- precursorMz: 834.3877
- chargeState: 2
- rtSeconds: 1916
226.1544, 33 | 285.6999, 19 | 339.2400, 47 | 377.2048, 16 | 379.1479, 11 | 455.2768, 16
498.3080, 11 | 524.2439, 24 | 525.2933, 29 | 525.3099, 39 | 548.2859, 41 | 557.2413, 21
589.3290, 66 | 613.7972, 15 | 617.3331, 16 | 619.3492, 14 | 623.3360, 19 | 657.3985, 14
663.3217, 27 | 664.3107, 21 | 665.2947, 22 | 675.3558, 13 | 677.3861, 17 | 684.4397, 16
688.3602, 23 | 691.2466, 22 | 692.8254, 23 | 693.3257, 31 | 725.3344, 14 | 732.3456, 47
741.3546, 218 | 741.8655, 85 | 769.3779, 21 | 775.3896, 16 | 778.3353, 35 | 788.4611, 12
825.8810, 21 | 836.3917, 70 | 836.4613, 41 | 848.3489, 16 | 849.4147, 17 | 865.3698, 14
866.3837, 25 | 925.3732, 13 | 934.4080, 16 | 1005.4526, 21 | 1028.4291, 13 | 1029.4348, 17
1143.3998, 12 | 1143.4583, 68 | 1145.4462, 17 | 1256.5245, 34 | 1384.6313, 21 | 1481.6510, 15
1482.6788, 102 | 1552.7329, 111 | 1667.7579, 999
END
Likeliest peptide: DAPKLDYSDDMLER (99%)
PTMs: none | Precursor error: +6.0 ppm | Matched intensity: 66% | Bond coverage: 10 of 13 | Observed mass: 1666.761 Da
Labelled peaks: p 1667.7579 | y_12(2+) 741.3546 | y_13 1552.7329 | y_9 1143.4583 | internal PKL 339.2400 | y_12-18(2+) 732.3456 | y_4 548.2859 | b_5 525.3099 | y_6 778.3353 | y_10 1256.5245 | y_11(2+) isotope 693.3257 | y_5 663.3217 | y_11(2+) 692.8254 | b_9 1005.4526 | p-17(2+) 825.8810 | y_11 1384.6313 | y_7-17 848.3489 | internal PKLDY 617.3331 | y_7 865.3698 | y_8 1028.4291

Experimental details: This one is from Brucella abortus. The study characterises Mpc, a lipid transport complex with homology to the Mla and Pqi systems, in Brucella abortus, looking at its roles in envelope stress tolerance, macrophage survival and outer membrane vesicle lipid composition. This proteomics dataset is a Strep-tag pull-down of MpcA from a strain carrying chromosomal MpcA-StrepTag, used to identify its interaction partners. Sample conditions: material: cell lysate; extract: Strep-tag affinity pull-down of MpcA (MagStrep XT beads). Proteins were digested with trypsin. Data were collected on timsTOF Pro.